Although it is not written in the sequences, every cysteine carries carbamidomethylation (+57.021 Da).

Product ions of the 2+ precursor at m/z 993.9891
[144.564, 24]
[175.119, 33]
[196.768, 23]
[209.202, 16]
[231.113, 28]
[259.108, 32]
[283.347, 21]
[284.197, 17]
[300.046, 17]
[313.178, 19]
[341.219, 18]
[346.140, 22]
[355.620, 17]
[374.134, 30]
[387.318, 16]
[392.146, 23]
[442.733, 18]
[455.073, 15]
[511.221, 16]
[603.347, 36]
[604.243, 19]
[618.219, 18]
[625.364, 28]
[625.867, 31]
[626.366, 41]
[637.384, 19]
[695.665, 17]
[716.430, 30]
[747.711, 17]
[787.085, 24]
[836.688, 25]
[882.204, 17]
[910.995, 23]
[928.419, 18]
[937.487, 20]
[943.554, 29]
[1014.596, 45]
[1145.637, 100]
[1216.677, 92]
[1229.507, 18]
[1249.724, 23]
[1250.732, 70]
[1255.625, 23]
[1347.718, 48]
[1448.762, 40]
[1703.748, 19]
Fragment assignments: {"175.119": "y1+", "259.108": "b2-H2O+", "341.219": "internal NLI", "374.134": "b3-H2O+", "392.146": "b3+", "511.221": "internal FDFT", "603.347": "y5+", "716.430": "y6+", "943.554": "y8+", "1014.596": "y9+", "1145.637": "y10+", "1216.677": "y11+", "1347.718": "y12+", "1448.762": "y13+"}
Suggested sequence: EFDFTMAMANLISELVR
ID confidence: 99%
Close rivals: -
Mods: none
Elemental formula: C88H139N21O27S2
Calculated monoisotopic mass: 1985.9591 Da
Backbone bonds with an ion: 10 of 16
Measured neutral mass: 1985.964 Da
Order taken from the database: E1-D3, N10-L11, S13-V16

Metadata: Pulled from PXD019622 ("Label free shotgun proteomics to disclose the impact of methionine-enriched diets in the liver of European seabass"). In terms of species, the sample is from Dicentrarchus labrax. Experimental condition: material: liver; time: 85 days of feeding. Peptides were produced with trypsin as the protease. These spectra were measured on Q Exactive.